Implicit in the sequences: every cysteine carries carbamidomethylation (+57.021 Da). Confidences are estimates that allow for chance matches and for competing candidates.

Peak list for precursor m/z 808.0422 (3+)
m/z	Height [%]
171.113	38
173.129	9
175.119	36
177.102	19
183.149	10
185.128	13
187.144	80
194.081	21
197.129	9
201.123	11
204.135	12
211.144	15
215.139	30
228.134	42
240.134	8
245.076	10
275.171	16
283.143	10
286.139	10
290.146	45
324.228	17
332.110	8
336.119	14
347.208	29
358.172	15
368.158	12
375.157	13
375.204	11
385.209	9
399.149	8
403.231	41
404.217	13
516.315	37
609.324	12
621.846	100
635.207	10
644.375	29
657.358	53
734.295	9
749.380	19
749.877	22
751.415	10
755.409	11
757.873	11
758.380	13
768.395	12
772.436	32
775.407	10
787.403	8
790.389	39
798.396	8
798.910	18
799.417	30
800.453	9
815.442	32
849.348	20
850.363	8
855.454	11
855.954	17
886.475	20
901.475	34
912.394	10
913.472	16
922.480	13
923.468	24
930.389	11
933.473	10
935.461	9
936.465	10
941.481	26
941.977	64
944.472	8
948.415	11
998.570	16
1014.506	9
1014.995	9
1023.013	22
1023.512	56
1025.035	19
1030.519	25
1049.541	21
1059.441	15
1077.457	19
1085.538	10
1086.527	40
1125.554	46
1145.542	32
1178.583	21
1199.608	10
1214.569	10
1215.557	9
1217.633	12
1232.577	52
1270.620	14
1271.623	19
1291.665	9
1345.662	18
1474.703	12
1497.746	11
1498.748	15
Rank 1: TISTTDDDVELSDEEQQLLDR [almost certain, 99%]
Mods: none | Neutral mass: 2421.105 Da | Residues the ladder does not order: T1-I2, S3-D8
Peak assignments:
175.119	y1
187.144	a2
197.129	b2-H2O
215.139	b2
290.146	y2
332.110	int(TDD)
385.209	b4-H2O
403.231	y3
516.315	y4
644.375	y5
755.409	y6-NH3
772.436	y6
849.348	b8
901.475	y7
948.415	b9
1030.519	y8
1059.441	b10-H2O
1077.457	b10
1145.542	y9
1214.569	y10-H2O
1215.557	y10-NH3
1232.577	y10
1345.662	y11
1474.703	y12
Looks chimeric with: AVGFYGDLVNINAYHQPGVEAGK/3 at m/z 807.07, with b2 171.113, y2 204.135, b3 228.134, y3 275.171, b4 375.204, y4 404.217, y7 657.358, y9 922.480, y10 1085.538, y12 1270.620, b14 1497.746

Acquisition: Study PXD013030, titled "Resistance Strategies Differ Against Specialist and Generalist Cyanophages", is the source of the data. Conditions of this sample: organism: Synechococcus; treatment: cyanophage infection. Proteins were digested with trypsin. The instrument in this experiment was Q Exactive; ions were fragmented by HCD.